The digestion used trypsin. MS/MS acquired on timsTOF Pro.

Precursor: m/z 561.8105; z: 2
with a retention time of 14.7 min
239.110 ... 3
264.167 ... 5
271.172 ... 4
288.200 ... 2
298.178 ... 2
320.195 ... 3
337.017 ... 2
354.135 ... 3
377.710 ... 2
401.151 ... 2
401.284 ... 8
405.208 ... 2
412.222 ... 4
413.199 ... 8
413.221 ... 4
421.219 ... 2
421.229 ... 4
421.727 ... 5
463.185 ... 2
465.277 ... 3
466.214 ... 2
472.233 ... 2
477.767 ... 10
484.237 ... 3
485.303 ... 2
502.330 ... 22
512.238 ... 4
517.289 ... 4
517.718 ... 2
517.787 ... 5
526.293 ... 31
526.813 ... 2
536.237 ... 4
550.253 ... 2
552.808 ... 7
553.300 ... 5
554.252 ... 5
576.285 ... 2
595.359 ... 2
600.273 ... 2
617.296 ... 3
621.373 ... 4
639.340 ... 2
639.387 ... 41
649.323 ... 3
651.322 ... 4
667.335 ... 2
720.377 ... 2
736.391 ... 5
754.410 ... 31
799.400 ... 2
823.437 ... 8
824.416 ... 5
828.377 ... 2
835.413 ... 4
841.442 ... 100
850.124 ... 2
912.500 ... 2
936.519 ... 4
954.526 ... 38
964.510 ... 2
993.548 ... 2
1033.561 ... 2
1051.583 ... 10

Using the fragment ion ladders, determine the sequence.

Given a precursor m/z of 561.8105 and a charge of 2+, the neutral mass equals 1121.606 Da.

Here is the y series, read from the C-terminus and starting from water plus a proton (19.018):
y2 288.200: +269.182 = tentatively L/I + R, order unknown
y3 401.284: +113.084 = L/I
y4 502.330: +101.046 = T
y5 639.387: +137.057 = H
y6 754.410: +115.023 = D
y7 841.442: +87.032 = S
y8 954.526: +113.084 = L/I
y9 1051.583: +97.057 = P
Beyond the last y ion, up to the whole peptide (MH+): 71.03 = A

Reading, N- to C-terminus: APLSDHTL[269.182 Da] (unresolved stretches are given as masses). Leu and Ile weigh the same, so both are written L.

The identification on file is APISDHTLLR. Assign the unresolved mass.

Gap 269.182 -> LR (269.185)
The whole peptide comes to 1121.619 Da, against 1121.606 measured.

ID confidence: 99%
Explained peaks: [(288.200, "y2"), (401.284, "y3"), (502.330, "y4"), (639.387, "y5"), (320.195, "y5^2"), (754.410, "y6"), (377.710, "y6^2"), (841.442, "y7"), (421.229, "y7^2"), (954.526, "y8"), (477.767, "y8^2"), (1051.583, "y9"), (526.293, "y9^2"), (484.237, "b5"), (271.172, "y2-NH3"), (485.303, "y4-NH3"), (621.373, "y5-H2O"), (823.437, "y7-H2O"), (824.416, "y7-NH3"), (412.222, "y7-H2O^2"), (936.519, "y8-H2O"), (1033.561, "y9-H2O"), (517.289, "y9-H2O^2"), (264.167, "b3-H2O"), (552.808, "prec-H2O^2"), (553.300, "prec-NH3^2"), (239.110, "int HT"), (354.135, "int DHT"), (413.199, "int PISD"), (465.277, "int HTLL"), (550.253, "int PISDH"), (517.787, "y9-H2O^2 iso1")]